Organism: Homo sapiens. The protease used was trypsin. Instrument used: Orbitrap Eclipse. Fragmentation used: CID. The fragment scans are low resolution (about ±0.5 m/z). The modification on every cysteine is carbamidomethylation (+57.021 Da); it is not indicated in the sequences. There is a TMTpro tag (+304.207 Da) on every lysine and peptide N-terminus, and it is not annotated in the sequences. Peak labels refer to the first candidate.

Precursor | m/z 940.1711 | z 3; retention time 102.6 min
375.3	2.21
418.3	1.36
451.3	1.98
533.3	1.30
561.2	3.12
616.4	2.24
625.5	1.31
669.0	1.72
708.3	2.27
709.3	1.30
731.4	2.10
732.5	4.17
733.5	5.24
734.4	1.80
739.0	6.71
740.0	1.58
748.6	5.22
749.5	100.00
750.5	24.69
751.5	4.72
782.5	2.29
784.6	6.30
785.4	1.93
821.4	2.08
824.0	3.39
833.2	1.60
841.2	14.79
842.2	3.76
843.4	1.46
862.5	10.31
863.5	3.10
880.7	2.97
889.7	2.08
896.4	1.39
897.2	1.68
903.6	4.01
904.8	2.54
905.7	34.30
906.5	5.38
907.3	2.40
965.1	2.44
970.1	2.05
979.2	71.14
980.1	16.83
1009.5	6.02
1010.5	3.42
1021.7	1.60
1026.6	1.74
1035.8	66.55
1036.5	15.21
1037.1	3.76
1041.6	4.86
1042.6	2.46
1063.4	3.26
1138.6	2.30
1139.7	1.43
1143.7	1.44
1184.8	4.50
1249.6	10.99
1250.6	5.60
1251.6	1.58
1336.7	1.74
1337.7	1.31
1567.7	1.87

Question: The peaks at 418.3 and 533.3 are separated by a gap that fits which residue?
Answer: The match is aspartate (D): gap 115.0, residue mass 115.0.

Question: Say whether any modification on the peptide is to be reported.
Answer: Nope.

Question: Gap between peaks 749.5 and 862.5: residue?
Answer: A difference of 113.0 is observed; it matches leucine or isoleucine (L/I), residue mass 113.1.

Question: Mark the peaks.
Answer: y4++ = 375.3, b1 = 418.3, y1 = 451.3, b2 = 533.3, y4-H2O = 731.4, b4 = 733.5, b4 isotope = 734.4, y4 = 749.5, y4 isotope = 750.5, b12++ = 784.6, b13++ = 841.2, y5 = 862.5, y5 isotope = 863.5, b6 = 903.6, b14++ = 905.7, b15-H2O++ = 970.1, b15++ = 979.2, y6 = 1009.5, y6 isotope = 1010.5, b16++ = 1035.8, y7 = 1138.6, y7 isotope = 1139.7, b19++ = 1184.8, b9 = 1249.6, b9 isotope = 1250.6, b10 = 1336.7, b10 isotope = 1337.7

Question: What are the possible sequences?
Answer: LDSLGLCSVSCALEFIPNSK, high, 99%

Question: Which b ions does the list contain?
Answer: b1, b2, b4, b6, b9, b10, b12, b13, b14, b15, b16 and b19.

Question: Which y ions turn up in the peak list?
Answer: y1, y4, y5, y6 and y7.

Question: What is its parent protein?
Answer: Translational activator of cytochrome c oxidase 1 (TACO1, Q9BSH4), residues 246 to 265.